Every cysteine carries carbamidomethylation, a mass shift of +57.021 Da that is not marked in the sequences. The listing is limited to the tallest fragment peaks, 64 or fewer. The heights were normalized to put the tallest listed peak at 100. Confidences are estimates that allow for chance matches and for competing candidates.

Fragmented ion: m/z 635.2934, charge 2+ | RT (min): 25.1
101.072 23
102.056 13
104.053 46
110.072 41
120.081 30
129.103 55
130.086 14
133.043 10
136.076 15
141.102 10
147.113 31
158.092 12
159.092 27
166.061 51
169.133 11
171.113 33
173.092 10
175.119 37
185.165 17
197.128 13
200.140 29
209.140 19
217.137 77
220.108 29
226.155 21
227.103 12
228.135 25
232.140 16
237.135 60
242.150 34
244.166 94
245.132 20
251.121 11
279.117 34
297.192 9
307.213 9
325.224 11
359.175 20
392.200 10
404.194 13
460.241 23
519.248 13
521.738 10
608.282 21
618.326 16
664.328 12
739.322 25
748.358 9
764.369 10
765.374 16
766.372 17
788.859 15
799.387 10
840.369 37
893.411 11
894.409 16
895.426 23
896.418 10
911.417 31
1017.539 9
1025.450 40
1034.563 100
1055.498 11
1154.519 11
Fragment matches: 175.119 [y(1) +R], 608.282 [y(5)], 739.322 [y(6) +M], 840.369 [y(7) +T], 1025.450 [y(9) +NA], 245.132 [b(2) +ML], 359.175 [b(3) +N], 158.092 [y(1)-NH3], 217.137 [a(2)], 104.053 [immonium M], 133.043 [immonium C(cam)]
Top hit: MLNATMCATTR, very strong
Elemental formula: C49H88N16O17S3
Theoretical neutral mass: 1268.5675 Da
Neutral mass: 1268.572 Da
Specificity: one end was not made by the enzyme
Stretches of unproven order: M1-L2, C7-T10

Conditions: The peptides come from proteins digested with trypsin. Fragmentation mode: HCD.